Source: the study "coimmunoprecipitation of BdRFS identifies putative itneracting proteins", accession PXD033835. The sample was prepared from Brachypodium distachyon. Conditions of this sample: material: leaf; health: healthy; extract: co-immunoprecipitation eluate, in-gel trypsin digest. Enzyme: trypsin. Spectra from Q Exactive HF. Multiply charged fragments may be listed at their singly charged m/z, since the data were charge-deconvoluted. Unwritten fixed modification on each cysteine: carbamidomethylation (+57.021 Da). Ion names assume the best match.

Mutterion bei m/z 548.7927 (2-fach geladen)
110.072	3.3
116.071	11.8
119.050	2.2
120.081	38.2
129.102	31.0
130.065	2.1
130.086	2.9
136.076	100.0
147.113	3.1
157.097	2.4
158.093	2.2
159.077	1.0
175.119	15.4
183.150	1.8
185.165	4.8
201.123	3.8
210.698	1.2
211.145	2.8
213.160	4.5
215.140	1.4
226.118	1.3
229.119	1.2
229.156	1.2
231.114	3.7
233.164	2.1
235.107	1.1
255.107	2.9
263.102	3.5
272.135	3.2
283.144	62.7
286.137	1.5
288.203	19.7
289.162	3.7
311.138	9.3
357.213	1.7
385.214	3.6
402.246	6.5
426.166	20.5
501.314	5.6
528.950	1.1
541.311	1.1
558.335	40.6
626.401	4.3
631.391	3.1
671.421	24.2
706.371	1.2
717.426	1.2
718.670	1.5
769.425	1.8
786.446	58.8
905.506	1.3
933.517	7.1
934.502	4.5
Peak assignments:
175.12 y1 +R
289.16 y2 +N
402.25 y3 +L
501.31 y4 +V
558.34 y5 +G
671.42 y6 +L
786.45 y7 +D
933.52 y8 +F
311.14 b2 +YF
426.17 b3 +D
158.09 y1-NH3
272.14 y2-NH3
541.31 y5-NH3
769.43 y7-NH3
283.14 a2
129.10 int(GV-CO)
157.10 int(GV)
185.17 int(VL-CO)
201.12 int(DL-CO)
213.16 int(VL)
229.12 int(DL)
235.11 int(FD-CO)
263.10 int(FD)
120.08 imm F
136.08 imm Y
Candidate peptides:
1) YFDLGVLNR, firm, 99%
Mods: none | Formula: C51H77N13O14 | Calculated mass: 1095.5713 Da | Matched intensity: 84% | From protein: Isocitrate dehydrogenase [NADP] (LOC100837048, I1IZH5) | Taxon: Brachypodium distachyon | Neutral mass: 1095.571 Da | Stretches of unproven order: none